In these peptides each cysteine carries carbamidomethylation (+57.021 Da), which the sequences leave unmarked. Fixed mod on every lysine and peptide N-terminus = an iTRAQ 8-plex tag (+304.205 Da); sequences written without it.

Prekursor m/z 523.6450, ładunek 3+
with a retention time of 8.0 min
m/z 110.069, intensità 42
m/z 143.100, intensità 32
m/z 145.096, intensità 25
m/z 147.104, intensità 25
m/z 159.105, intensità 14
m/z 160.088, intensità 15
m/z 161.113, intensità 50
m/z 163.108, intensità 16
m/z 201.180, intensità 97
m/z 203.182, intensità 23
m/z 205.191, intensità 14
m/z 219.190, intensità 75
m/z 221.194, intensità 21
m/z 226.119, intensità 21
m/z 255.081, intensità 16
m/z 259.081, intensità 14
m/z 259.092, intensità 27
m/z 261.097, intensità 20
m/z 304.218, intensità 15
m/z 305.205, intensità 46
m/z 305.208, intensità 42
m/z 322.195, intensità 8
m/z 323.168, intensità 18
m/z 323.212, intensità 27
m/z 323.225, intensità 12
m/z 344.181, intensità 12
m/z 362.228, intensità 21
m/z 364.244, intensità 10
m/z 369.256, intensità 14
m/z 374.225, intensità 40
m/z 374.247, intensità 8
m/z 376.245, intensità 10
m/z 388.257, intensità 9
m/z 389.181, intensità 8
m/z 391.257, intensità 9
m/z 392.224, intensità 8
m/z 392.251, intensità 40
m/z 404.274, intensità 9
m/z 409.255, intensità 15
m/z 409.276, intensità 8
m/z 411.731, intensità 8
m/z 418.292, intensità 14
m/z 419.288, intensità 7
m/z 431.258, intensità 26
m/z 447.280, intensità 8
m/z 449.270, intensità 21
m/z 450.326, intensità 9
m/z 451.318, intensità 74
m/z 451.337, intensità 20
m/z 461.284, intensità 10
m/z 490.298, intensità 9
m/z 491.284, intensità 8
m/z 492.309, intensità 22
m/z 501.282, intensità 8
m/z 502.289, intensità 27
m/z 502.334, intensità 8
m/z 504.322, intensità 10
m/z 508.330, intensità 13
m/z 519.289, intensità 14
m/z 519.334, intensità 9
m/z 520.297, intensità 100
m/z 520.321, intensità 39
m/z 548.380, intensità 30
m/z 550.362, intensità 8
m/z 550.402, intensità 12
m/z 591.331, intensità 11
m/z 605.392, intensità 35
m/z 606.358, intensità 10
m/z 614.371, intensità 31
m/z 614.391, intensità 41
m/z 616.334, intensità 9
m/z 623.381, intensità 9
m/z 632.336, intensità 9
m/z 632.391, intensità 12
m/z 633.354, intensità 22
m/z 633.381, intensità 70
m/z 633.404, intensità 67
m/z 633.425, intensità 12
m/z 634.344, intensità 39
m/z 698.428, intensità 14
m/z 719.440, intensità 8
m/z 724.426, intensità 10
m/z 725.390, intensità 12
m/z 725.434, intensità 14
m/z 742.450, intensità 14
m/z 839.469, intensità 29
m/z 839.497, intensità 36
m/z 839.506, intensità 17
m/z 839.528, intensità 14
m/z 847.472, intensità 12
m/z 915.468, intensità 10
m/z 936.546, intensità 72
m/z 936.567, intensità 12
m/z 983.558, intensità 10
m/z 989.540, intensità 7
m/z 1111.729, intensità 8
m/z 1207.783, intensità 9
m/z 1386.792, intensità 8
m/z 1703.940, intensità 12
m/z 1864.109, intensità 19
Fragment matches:
a1: 364.24
internal-PQY: 389.18
b1: 392.25
y4-NH3^2: 411.73
y1: 451.32
a2: 492.31
b2-H2O: 502.29
b2: 520.30
a3: 605.39
y2: 614.39
b3: 633.38
y3-H2O: 724.43
y3: 742.45
y4: 839.50
y5: 936.55
Possible peptides:
#1 SQLPPQYK | very strong
PTMs: only the fixed ones
Calculated monoisotopic mass: 1567.9184 Da
Error: -3.3 ppm
Bond coverage: 7 of 7
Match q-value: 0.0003
Measured neutral mass: 1567.913 Da
Order not fixed by the main ion series: none

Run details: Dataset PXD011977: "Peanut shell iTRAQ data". Sample from Arachis hypogaea. Conditions of this sample: run type: fraction series; material: shell; extract: high-pH reversed-phase peptide fraction; itraq channels: mixed treatment conditions. The protease here was trypsin. Source instrument: TripleTOF 5600.